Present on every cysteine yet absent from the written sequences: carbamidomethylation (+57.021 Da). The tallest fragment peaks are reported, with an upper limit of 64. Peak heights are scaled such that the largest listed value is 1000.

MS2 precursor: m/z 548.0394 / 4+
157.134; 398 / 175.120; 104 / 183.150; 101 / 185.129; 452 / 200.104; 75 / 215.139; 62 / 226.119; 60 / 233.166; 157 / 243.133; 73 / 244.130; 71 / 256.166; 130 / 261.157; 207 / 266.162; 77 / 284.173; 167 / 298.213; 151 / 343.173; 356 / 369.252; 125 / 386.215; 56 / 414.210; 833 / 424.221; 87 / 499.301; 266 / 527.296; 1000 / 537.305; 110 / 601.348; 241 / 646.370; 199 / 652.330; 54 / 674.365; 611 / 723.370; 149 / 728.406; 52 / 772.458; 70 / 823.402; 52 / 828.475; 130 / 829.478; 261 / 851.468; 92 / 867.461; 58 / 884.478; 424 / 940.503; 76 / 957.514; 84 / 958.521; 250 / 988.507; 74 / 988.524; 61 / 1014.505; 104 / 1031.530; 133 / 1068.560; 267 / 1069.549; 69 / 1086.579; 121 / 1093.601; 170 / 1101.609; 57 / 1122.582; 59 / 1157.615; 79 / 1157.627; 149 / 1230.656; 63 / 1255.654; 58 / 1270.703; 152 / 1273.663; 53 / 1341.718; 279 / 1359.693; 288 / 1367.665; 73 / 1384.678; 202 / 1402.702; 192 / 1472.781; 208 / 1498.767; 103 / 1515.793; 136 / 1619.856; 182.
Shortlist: no peptide assigned
Measured neutral mass: 2188.128 Da

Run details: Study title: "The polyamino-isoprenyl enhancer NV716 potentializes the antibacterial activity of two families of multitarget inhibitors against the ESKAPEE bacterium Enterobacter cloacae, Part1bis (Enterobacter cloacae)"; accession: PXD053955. Origin (species): Enterobacter cloacae. The sample: strain: ATCC 23355; material: cell lysate; extract: streptavidin enrichment of click-labelled proteins. The digesting enzyme was trypsin. Acquisition was done on Q Exactive Plus. The software merged each recognised isotope cluster into one peak at charge 1.